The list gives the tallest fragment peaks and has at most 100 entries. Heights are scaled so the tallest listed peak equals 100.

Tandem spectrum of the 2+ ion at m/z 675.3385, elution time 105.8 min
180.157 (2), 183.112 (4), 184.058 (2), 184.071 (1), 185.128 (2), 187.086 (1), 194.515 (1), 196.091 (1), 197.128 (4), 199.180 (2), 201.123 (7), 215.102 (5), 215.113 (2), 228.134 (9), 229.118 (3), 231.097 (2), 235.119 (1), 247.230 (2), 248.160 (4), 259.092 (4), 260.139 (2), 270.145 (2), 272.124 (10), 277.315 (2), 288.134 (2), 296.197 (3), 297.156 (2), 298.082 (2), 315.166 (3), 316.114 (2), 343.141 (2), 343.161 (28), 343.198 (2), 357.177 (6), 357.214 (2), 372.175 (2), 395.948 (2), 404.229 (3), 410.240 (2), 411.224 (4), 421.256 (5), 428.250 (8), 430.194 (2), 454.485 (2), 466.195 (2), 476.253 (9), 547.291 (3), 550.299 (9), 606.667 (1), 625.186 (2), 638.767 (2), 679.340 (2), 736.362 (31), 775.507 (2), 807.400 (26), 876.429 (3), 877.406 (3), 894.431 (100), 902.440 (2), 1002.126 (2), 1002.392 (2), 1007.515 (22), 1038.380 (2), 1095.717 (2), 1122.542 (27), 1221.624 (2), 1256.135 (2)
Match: AGVDISAGEEFVR
ID confidence: secure, 99%
Elemental formula: C58H92N16O21; Calculated monoisotopic mass: 1348.6623 Da; Precursor error: +0.1 ppm; Cleavages seen: 8 of 12; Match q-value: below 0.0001; Species: Chlorobaculum tepidum; Observed mass: 1348.662 Da; Residues whose order the peaks leave open: A1-V3, F11-R13
Identified fragments:
421.256	y3
550.299	y4
679.340	y5
736.362	y6
807.400	y7
894.431	y8
1007.515	y9
1122.542	y10
228.134	b3
343.161	b4
404.229	y3-NH3
877.406	y8-NH3
315.166	a4
183.112	internal-IS-H2O
201.123	internal-IS
215.102	internal-VD
229.118	internal-DI
231.097	internal-EE-CO
259.092	internal-EE
272.124	internal-GVD
316.114	internal-GEE

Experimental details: The sample was prepared from Chlorobaculum tepidum TLS. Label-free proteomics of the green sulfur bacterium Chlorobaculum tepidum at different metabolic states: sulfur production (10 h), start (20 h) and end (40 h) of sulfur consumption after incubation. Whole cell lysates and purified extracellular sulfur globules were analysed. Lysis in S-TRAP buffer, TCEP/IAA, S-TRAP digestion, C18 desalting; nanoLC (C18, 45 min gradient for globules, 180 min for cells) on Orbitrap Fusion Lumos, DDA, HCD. Conditions of this sample: material: whole cell lysate; time: 40 hours post incubation. Protease used: trypsin. Tandem mass spectra were obtained by HCD.